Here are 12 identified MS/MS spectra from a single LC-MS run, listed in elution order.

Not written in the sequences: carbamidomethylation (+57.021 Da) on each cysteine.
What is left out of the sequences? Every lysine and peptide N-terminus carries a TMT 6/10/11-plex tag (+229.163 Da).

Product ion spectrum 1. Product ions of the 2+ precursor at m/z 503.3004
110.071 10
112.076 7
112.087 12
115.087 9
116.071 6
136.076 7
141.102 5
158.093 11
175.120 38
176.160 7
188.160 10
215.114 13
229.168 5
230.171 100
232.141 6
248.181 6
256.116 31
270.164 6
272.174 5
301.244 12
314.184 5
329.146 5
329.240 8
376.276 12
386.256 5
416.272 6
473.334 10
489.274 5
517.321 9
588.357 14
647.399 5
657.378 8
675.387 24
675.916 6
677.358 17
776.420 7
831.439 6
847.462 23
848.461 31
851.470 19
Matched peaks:
* 175.120 = y1 +R
* 232.141 = y2 +G
* 489.274 = y5 +ASV
* 677.358 = y7 +ST
* 329.240 = b1 +V
* 416.272 = b2 +S
* 517.321 = b3 +T
* 588.357 = b4 +A
* 675.387 = b5 +S
* 158.093 = y1-NH3
* 215.114 = y2-NH3
* 314.184 = y3-NH3
* 657.378 = b5-H2O
* 301.244 = a1
* 647.399 = a5
* 112.087 = immonium R-NH3
* 230.171 = whole tag
Interpretation: VSTASVGR [high]
Formula: C39[13C]4H77N12[15N]O14
Organism: Mus musculus

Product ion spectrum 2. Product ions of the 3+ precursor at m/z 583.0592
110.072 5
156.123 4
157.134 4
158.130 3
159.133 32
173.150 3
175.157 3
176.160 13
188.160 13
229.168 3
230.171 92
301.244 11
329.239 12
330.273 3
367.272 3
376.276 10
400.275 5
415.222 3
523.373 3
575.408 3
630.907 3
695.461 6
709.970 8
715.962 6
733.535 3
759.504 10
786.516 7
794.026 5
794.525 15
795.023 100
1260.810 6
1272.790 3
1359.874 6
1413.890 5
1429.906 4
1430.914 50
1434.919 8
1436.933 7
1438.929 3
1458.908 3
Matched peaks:
* 376.276 = y1 +K
* 733.535 = y2 +K
* 367.272 = y2++
* 709.970 = y6++
* 329.239 = b1 +V
* 400.275 = b2 +A
* 301.244 = a1
* 230.171 = whole tag
Interpretation: VAKQEKK [fairly high]
Formula: C68[13C]16H147N15[15N]4O19
Organism: Mus musculus

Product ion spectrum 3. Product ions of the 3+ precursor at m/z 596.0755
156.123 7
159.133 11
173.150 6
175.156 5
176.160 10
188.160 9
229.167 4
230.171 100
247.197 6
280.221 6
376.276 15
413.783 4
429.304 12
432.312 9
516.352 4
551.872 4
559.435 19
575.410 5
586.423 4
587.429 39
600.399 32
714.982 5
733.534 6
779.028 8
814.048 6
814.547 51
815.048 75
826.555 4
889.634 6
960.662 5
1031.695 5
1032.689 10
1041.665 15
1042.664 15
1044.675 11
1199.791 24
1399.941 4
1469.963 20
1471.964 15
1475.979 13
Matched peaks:
* 376.276 = y1 +K
* 733.534 = y2 +K
* 889.634 = y4 +GV
* 960.662 = y5 +A
* 1031.695 = y6 +A
* 516.352 = y6++
* 551.872 = y7++ +A
* 1199.791 = y8 +P
* 600.399 = y8++
* 587.429 = b1 +K
* 826.555 = b4 +PAA
* 413.783 = b4++
* 559.435 = a1
* 230.171 = whole tag
Interpretation: KPAAAGVKK [high]
Formula: C71[13C]16H152N16[15N]4O18

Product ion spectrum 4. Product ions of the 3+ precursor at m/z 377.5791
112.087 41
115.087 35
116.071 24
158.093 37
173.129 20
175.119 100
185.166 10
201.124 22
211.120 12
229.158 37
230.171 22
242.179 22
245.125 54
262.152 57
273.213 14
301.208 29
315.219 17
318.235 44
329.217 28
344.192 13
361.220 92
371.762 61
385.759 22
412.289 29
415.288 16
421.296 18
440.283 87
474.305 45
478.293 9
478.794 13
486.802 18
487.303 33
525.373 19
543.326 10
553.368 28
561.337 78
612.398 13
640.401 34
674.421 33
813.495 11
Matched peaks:
* 175.119 = y1 +R
* 262.152 = y2 +S
* 361.220 = y3 +V
* 474.305 = y4 +L
* 561.337 = y5 +S
* 674.421 = y6 +L
* 301.208 = b1 +A
* 229.158 = b2++ +R
* 329.217 = b4++ +LS
* 385.759 = b5++ +L
* 158.093 = y1-NH3
* 245.125 = y2-NH3
* 344.192 = y3-NH3
* 543.326 = y5-H2O
* 813.495 = y7-NH3
* 440.283 = b2-NH3
* 553.368 = b3-NH3
* 640.401 = b4-NH3
* 273.213 = a1
* 173.129 = internal LS-CO
* 201.124 = internal LS
* 112.087 = immonium R-NH3
* 230.171 = whole tag
Interpretation: ARLSLVSR [high]
Formula: C46[13C]4H92N15[15N]O13
Organism: Mus musculus

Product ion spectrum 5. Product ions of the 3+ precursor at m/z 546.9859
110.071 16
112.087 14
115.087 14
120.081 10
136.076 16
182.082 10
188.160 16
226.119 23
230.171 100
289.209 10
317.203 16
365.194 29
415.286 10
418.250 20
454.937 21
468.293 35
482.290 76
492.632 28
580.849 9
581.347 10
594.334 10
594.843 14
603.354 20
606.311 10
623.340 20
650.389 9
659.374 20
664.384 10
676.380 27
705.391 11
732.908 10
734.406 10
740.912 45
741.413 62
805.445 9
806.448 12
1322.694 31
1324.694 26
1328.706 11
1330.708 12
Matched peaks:
* 182.082 = y1 +Y
* 676.380 = y5
* 317.203 = b1 +S
* 418.250 = b2 +T
* 606.311 = b4 +MG
* 482.290 = b5++ +K
* 594.843 = b7++ +PQ
* 664.384 = b8-NH3++
* 289.209 = a1
* 112.087 = immonium R-NH3
* 136.076 = immonium Y
* 230.171 = whole tag
Interpretation: STMGKPQRLY [high]
Formula: C67[13C]8H125N17[15N]2O19S
Organism: Mus musculus

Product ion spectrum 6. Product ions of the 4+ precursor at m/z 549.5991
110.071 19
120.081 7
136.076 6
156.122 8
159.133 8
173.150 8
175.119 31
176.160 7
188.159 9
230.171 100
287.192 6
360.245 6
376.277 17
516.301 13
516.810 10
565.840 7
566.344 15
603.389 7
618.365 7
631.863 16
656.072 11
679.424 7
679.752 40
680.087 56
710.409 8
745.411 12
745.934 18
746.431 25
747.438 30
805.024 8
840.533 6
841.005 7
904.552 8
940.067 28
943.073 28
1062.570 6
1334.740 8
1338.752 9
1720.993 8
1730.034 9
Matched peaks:
* 376.277 = y1 +K
* 805.024 = y8++
* 840.533 = y9++ +A
* 603.389 = y11+++ +GA
* 287.192 = b1 +G
* 516.301 = b4 +TGA
* 618.365 = b9++
* 360.245 = a2
* 120.081 = immonium F
* 230.171 = whole tag
Interpretation: GTGAAGSFKLNKK [fairly high]
Formula: C88[13C]16H175N21[15N]4O25
Organism: Mus musculus

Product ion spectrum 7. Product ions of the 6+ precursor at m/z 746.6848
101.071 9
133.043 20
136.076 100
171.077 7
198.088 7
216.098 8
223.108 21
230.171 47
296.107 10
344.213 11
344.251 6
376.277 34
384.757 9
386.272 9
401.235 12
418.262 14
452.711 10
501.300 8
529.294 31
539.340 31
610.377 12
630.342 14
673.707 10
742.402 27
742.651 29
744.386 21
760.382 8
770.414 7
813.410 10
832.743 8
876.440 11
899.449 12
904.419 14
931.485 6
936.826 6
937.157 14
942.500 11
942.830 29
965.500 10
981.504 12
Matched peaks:
* 376.277 = y1 +K
* 539.340 = y2 +Y
* 610.377 = y3 +A
* 770.414 = y4 +C
* 981.504 = y6 +PN
* 760.382 = y15+++
* 344.213 = b1 +N
* 401.235 = b2 +G
* 529.294 = b3 +Q
* 630.342 = b4 +T
* 744.386 = b5 +N
* 904.419 = b6 +C
* 501.300 = a3
* 198.088 = internal TN-H2O
* 216.098 = internal TN
* 101.071 = immonium Q
* 133.043 = immonium C(cam)
* 136.076 = immonium Y
* 230.171 = whole tag
Interpretation: NGQTNCYQSYSTM[+15.9949]SITDCRETGSSKYPNCAYK [fairly high]
Formula: C178[13C]12H295N48[15N]3O65S4
Organism: Bos taurus

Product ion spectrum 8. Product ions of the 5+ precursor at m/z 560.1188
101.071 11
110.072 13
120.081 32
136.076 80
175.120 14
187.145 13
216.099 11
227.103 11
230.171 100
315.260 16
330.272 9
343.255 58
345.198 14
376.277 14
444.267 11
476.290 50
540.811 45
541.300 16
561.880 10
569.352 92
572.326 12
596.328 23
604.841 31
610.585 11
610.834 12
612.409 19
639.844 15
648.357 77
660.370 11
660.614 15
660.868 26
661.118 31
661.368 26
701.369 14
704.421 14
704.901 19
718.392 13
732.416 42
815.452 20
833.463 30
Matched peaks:
* 376.277 = y1 +K
* 718.392 = y11++
* 345.198 = b1 +D
* 444.267 = b2 +V
* 572.326 = b3 +Q
* 701.369 = b4 +E
* 612.409 = y3-NH3
* 101.071 = immonium Q
* 120.081 = immonium F
* 230.171 = whole tag
Interpretation: DVQEFRKPEASSFSTPRK [fairly high]
Formula: C116[13C]12H205N30[15N]3O36
Organism: Mus musculus

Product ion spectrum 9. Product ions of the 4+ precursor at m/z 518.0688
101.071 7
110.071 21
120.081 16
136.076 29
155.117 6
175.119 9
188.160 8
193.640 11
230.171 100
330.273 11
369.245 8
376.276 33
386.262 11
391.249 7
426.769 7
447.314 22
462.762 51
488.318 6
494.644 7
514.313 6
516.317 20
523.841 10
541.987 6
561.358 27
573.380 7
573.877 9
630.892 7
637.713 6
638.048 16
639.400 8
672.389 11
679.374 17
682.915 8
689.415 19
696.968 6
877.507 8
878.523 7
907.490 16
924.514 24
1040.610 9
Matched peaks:
* 376.276 = y1 +K
* 447.314 = y2 +A
* 561.358 = y3 +N
* 689.415 = y4 +Q
* 523.841 = y5++ +K
* 573.380 = y6++ +V
* 630.892 = y7++ +D
* 193.640 = b1++ +R
* 924.514 = b5
* 462.762 = b5++
* 672.389 = y4-NH3
* 516.317 = b2-NH3
* 679.374 = b3-NH3
* 907.490 = b5-NH3
* 101.071 = immonium Q
* 120.081 = immonium F
* 136.076 = immonium Y
* 230.171 = whole tag
* 573.877 = y6++ 13C
Interpretation: RFYLDVKQNAK [high]
Formula: C87[13C]12H160N21[15N]3O23

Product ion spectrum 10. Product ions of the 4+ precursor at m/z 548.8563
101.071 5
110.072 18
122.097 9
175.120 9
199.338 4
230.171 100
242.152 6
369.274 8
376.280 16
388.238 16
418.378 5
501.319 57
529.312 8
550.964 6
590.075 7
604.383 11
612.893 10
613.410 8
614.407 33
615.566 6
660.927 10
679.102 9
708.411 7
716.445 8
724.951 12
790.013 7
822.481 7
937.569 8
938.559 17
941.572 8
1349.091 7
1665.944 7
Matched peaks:
* 376.280 = y1 +K
* 612.893 = y9++
* 790.013 = y12++ +IQL
* 388.238 = b2 +SA
* 501.319 = b3 +L
* 614.407 = b4 +L
* 604.383 = y9-NH3++
* 660.927 = y10-NH3++
* 724.951 = y11-NH3++
* 101.071 = immonium Q
* 230.171 = whole tag
Interpretation: SALLIQLATARPRPVK [fairly high]
Formula: C94[13C]8H180N26[15N]2O24
Organism: Mus musculus

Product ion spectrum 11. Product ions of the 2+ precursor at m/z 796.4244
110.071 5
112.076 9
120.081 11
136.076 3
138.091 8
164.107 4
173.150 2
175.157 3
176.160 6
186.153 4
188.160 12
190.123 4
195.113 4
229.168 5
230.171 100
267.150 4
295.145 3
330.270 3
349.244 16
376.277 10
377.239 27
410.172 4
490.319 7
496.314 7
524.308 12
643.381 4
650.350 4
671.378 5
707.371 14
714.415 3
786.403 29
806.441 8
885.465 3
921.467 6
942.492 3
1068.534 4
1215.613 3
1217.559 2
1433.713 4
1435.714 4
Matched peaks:
* 376.277 = y1 +K
* 490.319 = y2 +N
* 650.350 = y3 +C
* 707.371 = y4 +G
* 806.441 = y5 +V
* 921.467 = y6 +D
* 1068.534 = y7 +F
* 1215.613 = y8 +F
* 377.239 = b1 +F
* 524.308 = b2 +F
* 671.378 = b3 +F
* 786.403 = b4 +D
* 885.465 = b5 +V
* 942.492 = b6 +G
* 349.244 = a1
* 496.314 = a2
* 643.381 = a3
* 267.150 = internal FF-CO
* 295.145 = internal FF
* 410.172 = internal FFD
* 120.081 = immonium F
* 230.171 = whole tag
Interpretation: FFFDVGCNK [high]
Formula: C69[13C]8H112N14[15N]2O18S
Organism: Mus musculus

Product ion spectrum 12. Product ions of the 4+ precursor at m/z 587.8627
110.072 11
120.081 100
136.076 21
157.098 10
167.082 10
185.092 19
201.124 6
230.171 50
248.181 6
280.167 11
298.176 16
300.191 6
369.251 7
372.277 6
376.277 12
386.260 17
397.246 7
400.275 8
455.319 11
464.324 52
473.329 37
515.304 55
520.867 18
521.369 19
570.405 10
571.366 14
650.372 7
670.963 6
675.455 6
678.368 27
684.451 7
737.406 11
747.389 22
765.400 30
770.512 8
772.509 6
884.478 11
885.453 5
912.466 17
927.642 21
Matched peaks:
* 376.277 = y1 +K
* 473.329 = y2 +P
* 927.642 = y4 +PK
* 464.324 = y4++
* 520.867 = y5++ +L
* 570.405 = y6++ +V
* 400.275 = b2 +GI
* 515.304 = b3 +D
* 678.368 = b4 +Y
* 765.400 = b5 +S
* 912.466 = b6 +F
* 455.319 = y2-H2O
* 747.389 = b5-H2O
* 650.372 = a4
* 737.406 = a5
* 884.478 = a6
* 157.098 = internal PS-CO
* 167.082 = internal PS-H2O
* 185.092 = internal PS
* 201.124 = internal SL
* 280.167 = internal PSL-H2O
* 298.176 = internal PSL
* 300.191 = internal SLV
* 397.246 = internal PSLV
* 120.081 = immonium F
* 136.076 = immonium Y
* 230.171 = whole tag
* 521.369 = y5++ 13C
Interpretation: GIDYSFPSLVLPKPK [high]
Formula: C104[13C]12H185N20[15N]3O27
Organism: Mus musculus

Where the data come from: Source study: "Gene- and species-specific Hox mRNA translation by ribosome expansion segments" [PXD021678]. Species: Mus musculus. Sample details: strain: C3H/10T1/2; material: cell lysate; extract: 4xS1m aptamer RNA pulldown, RNase A eluate. Digested with trypsin. Note that the data were acquired on LTQ Orbitrap Elite with HCD fragmentation.